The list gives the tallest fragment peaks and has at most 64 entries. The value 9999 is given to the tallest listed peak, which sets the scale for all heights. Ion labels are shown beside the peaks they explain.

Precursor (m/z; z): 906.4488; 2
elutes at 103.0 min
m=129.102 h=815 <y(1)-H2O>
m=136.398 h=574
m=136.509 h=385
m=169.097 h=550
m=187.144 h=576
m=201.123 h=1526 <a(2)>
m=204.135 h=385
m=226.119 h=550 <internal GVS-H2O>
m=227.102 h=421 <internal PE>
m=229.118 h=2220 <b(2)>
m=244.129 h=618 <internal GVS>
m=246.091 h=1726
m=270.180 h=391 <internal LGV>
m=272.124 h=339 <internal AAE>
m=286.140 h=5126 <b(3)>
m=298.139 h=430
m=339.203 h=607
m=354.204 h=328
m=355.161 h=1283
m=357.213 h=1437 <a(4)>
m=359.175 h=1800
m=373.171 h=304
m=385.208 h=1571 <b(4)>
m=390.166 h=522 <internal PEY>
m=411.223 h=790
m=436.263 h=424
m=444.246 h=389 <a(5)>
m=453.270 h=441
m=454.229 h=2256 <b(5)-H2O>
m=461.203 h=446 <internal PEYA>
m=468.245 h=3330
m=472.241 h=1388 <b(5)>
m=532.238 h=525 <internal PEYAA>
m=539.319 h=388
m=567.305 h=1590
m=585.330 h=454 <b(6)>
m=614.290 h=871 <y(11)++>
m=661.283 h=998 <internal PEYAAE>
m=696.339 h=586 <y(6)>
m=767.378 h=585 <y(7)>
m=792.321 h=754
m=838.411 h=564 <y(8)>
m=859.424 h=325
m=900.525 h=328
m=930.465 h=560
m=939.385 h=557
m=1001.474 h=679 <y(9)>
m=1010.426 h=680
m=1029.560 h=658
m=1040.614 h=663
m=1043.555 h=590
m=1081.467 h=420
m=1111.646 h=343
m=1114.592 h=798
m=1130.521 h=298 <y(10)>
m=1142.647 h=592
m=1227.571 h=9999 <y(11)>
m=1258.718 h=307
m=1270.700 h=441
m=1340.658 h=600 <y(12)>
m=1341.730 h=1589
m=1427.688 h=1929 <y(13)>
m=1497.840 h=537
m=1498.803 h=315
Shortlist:
1) DLGVSIPEYAAEMFAAK, 0.99
PTMs: none; Formula: C82H126N18O26S; Error: +1.1 ppm; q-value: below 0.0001; Taxon: Paracoccus denitrificans; Neutral mass: 1810.883 Da
Probable second peptide in the scan: MNLIAQLEAEQIAALGK, 2+, precursor 907.00. Ions: y(2) 204.14, b(2) 246.09, b(3) 359.18, y(10) 1029.56, y(11) 1142.65, y(12) 1270.70, y(13) 1341.73

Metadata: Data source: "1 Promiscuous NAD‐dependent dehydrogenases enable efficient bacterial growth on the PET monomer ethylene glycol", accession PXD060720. The sample is from Paracoccus denitrificans SD1. Sample conditions: material: cells. Enzymatic digestion was performed using trypsin. Note that the data were acquired on Orbitrap Exploris 480 with HCD fragmentation.